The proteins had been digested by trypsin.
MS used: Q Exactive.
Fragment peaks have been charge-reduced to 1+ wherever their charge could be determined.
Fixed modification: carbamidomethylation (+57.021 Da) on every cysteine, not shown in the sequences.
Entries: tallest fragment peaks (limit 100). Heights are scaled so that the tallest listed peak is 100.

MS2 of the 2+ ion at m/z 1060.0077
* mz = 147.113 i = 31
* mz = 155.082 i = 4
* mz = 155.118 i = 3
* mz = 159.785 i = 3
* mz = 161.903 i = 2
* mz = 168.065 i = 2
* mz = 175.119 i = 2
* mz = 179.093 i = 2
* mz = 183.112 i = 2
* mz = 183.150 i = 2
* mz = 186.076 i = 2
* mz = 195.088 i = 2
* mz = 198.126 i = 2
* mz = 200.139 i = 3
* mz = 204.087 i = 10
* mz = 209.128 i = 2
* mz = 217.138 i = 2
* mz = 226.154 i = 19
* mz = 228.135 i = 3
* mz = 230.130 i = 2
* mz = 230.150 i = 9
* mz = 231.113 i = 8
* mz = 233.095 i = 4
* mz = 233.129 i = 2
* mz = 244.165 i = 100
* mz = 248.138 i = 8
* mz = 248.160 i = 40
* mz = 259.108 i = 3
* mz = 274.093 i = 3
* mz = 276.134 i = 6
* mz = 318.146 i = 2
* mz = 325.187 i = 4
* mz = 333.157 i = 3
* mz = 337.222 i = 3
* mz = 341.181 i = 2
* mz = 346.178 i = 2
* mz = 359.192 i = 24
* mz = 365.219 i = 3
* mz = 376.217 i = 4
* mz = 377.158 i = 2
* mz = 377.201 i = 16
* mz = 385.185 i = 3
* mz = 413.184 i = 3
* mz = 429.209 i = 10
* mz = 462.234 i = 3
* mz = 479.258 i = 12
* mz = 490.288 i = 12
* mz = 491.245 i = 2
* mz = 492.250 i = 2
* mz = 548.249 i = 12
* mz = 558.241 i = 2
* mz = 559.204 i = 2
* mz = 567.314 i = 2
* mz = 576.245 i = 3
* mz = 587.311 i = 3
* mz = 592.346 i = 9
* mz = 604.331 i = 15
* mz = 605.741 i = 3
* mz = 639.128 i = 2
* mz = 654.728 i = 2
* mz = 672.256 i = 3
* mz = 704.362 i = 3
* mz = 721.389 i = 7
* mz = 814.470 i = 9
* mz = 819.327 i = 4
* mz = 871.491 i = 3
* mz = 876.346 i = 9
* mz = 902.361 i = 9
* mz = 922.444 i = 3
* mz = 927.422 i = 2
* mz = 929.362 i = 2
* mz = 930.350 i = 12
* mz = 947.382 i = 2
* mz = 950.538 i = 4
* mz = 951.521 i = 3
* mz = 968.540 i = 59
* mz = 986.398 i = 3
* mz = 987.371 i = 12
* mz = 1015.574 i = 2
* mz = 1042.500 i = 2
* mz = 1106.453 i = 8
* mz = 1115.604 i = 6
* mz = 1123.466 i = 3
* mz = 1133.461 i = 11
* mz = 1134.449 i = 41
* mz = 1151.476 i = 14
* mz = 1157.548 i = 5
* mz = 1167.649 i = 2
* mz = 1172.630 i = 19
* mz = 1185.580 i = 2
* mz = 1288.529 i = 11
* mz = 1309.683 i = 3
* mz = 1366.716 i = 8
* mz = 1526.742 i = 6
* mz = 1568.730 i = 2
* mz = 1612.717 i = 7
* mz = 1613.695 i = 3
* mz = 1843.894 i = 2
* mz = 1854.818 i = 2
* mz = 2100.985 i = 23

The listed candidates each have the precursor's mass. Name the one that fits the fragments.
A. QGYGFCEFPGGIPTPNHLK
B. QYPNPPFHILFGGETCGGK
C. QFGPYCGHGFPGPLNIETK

Option: C; peptide: QFGPYCGHGFPGPLNIETK.

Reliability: near certain, 99%
Labelled peaks: y1 147.11 | internal GP 155.08 | internal GH 195.09 | internal LN-CO 200.14 | internal LN 228.14 | y2-H2O 230.15 | a2 248.14 | y2 248.16 | b2-NH3 259.11 | b2 276.13 | internal GPY 318.15 | internal PLN 325.19 | b3 333.16 | y3-H2O 359.19 | internal PGPL 365.22 | y3 377.20 | b4-NH3 413.18 | internal PGPLN 479.26 | y4 490.29 | internal PLNIE 567.31 | b10²⁺ 576.25 | y5-NH3 587.31 | internal PGPLNI 592.35 | y5 604.33 | internal PYCGHG 672.26 | y7 814.47 | y8 871.49 | y17²⁺ 922.44 | b17-H2O²⁺ 927.42 | b8-H2O 929.36 | b8-NH3 930.35 | b8 947.38 | y9-H2O 950.54 | y9-NH3 951.52 | y9 968.54 | b9-H2O 986.40 | b9-NH3 987.37 | y10 1115.60 | b10-H2O 1133.46 | b10-NH3 1134.45 | b10 1151.48 | y11 1172.63 | b12-NH3 1288.53 | y12 1309.68 | y13 1366.72 | y14 1526.74 | b15-NH3 1612.72 | y17 1843.89 | b17-NH3 1854.82